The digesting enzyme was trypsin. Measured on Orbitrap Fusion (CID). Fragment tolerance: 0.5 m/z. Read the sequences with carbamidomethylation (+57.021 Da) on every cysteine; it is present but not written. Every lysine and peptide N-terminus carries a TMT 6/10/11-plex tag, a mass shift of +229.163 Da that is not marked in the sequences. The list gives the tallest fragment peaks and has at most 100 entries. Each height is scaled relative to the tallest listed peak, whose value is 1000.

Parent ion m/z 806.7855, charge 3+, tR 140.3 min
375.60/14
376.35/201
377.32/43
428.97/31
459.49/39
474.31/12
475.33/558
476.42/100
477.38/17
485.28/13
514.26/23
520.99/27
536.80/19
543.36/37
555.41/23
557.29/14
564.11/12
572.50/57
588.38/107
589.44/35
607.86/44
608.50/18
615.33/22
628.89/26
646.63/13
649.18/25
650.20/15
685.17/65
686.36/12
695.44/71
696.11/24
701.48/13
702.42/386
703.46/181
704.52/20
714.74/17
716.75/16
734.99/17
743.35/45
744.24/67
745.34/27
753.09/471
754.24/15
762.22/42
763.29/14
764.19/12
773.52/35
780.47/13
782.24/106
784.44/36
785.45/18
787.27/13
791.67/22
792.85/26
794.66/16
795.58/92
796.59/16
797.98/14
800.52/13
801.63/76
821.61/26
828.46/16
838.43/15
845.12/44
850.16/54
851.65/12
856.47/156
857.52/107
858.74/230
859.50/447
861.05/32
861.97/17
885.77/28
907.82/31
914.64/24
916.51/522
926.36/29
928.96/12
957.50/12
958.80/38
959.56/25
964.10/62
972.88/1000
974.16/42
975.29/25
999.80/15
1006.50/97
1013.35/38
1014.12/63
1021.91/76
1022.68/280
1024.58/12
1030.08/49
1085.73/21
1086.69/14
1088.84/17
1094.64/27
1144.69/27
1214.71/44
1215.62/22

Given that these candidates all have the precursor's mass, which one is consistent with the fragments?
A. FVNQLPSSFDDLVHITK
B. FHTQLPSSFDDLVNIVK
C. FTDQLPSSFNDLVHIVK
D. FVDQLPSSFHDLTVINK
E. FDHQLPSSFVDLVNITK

Choice B (FHTQLPSSFDDLVNIVK). Matched b and y fragment ions: 9 for A, 25 for B, 8 for C, 11 for D and 10 for E.

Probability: 99%
Marked peaks:
| m/z | ion |
|---|---|
| 376.35 | y1 |
| 475.33 | y2 |
| 588.38 | y3 |
| 702.42 | y4 |
| 801.63 | y5 |
| 914.64 | y6 |
| 1144.69 | y8 |
| 782.24 | y12(2+) |
| 514.26 | b2 |
| 615.33 | b3 |
| 743.35 | b4 |
| 856.47 | b5 |
| 695.44 | b10(2+) |
| 753.09 | b11(2+) |
| 858.74 | b13(2+) |
| 972.88 | b15(2+) |
| 476.42 | y2 iso1 |
| 589.44 | y3 iso1 |
| 703.46 | y4 iso1 |
| 857.52 | b5 iso1 |